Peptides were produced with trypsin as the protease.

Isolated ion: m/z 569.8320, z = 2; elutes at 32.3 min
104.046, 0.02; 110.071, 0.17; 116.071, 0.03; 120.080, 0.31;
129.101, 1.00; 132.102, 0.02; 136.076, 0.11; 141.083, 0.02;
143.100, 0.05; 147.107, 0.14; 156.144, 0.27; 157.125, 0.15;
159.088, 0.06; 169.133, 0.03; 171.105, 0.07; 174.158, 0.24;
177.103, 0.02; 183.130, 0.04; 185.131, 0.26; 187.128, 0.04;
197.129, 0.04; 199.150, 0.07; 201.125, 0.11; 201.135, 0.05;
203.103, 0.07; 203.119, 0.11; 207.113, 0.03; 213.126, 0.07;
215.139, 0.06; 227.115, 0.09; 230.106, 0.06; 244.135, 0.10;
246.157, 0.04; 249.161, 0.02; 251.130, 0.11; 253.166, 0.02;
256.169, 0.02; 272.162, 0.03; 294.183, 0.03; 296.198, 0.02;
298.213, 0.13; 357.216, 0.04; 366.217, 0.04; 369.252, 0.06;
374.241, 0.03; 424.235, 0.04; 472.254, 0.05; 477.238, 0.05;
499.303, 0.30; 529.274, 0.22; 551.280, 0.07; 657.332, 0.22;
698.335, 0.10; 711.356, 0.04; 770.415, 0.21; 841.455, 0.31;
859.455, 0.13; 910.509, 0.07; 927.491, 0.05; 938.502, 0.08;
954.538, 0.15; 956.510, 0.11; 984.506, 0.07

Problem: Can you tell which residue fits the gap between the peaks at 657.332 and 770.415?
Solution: The gap is 113.083, which matches leucine or isoleucine (L/I), residue mass 113.084.

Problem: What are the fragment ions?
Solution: y8 841.46; b2 185.13; y6 657.33; y5 529.27; y7 770.42; y9 954.54; b3 298.21; b4 369.25; y4 472.25; y2 246.16

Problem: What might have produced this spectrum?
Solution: ALLALQGPEAR, 99%

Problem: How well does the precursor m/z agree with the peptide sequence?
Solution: Theoretical m/z 569.8326; mass error -1.0 ppm.